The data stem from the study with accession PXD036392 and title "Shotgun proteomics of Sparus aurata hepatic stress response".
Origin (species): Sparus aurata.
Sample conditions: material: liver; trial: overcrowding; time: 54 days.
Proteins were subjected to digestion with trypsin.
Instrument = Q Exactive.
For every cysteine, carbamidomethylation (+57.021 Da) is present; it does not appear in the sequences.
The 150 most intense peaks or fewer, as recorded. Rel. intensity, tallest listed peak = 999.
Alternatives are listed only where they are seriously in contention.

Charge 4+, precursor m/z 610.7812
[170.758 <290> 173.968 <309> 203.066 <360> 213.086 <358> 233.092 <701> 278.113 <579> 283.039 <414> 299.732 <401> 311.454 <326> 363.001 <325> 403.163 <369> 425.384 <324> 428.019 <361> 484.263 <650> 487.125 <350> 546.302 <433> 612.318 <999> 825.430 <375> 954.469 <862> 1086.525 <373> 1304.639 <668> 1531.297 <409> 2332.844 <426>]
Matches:
1) YNSMSDSTHLFAFNNVQHATR, highly likely, 90%
Mods: none | Theoretical neutral mass: 2439.1026 Da | Mass error: -2.8 ppm | Share of listed intensity explained: 25% | Cleavages seen: 5 of 20 | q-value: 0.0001 | Protein's organism: Sparus aurata | Precursor neutral mass: 2439.096 Da | Stretches of unproven order: Y1-N2, S3-L10, F11-A12, F13-N14, N15-Q17, H18-R21
Peak identities:
278.11	b2
484.26	y4
825.43	y7
1086.53	y9
1304.64	y11